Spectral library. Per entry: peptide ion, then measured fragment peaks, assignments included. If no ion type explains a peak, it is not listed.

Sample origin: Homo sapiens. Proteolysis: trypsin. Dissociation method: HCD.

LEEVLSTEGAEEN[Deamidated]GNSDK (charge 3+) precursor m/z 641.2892
pk 102.055 100 immonium E
pk 129.102 63 y1-H2O
pk 130.087 39 y1-NH3
pk 147.113 91 y1
pk 215.139 51 a2
pk 240.097 33 internal EGA-H2O
pk 243.134 49 b2
pk 258.108 19 internal EGA
pk 262.139 23 y2
pk 342.201 10 internal EVL
pk 349.170 23 y3
pk 358.160 12 internal EEV
pk 372.175 37 b3
pk 463.218 10 y4
pk 471.242 32 b4
pk 520.233 33 y5
pk 584.322 11 b5
pk 635.260 65 y6
pk 746.298 30 y7-H2O
pk 764.306 60 y7
pk 875.328 20 y8-H2O
pk 893.334 20 y8
pk 964.380 11 y9
pk 1021.400 29 y10
Assignment confidence: very strong, 99%

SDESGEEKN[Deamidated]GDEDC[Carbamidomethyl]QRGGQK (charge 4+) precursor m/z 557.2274
pk 102.055 31 immonium E
pk 115.050 13 internal GG
pk 129.102 45 y1-H2O
pk 130.086 12 y1-NH3
pk 147.113 14 y1
pk 175.072 57 a2
pk 185.054 5 b2-H2O
pk 187.071 6 internal GE
pk 203.066 63 b2
pk 217.081 13 internal ES
pk 241.081 6 internal EE-H2O
pk 245.076 19 internal DE
pk 259.092 5 internal EE
pk 274.104 5 internal ESG
pk 332.108 12 b3
pk 417.209 27 y7²⁺
pk 474.720 16 y8²⁺
pk 539.238 31 y9²⁺
pk 603.255 41 y16³⁺
pk 625.265 35 y11²⁺
pk 632.266 100 y17³⁺
pk 674.267 11 y12-NH3²⁺
pk 675.280 62 y18³⁺
pk 682.778 64 y12²⁺
pk 713.624 20 y19³⁺
pk 713.955 31 y19³⁺+i
pk 746.820 5 y13²⁺
pk 802.338 5 y14-H2O²⁺
pk 811.342 7 y14²⁺
Assignment confidence: very strong, 99%

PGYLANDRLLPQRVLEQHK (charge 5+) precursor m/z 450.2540
pk 101.071 10 immonium Q
pk 102.055 12 immonium E
pk 110.071 78 immonium H
pk 127.087 18 a2
pk 129.102 59 y1-H2O
pk 130.086 34 y1-NH3
pk 136.076 100 immonium Y
pk 147.113 41 y1
pk 155.081 43 b2
pk 284.171 13 y2
pk 318.145 42 b3
pk 403.235 19 a4
pk 431.227 21 b4
pk 444.221 43 b8²⁺
pk 498.943 9 b13³⁺
pk 500.763 20 b9²⁺
pk 558.819 16 y9-H2O²⁺
pk 567.821 45 y9²⁺
pk 582.660 13 y14³⁺
pk 582.999 24 y14³⁺+i
pk 644.033 25 y16³⁺
pk 644.371 39 y16³⁺+i
pk 723.417 14 internal PQRVLE
Assignment confidence: very strong, 99%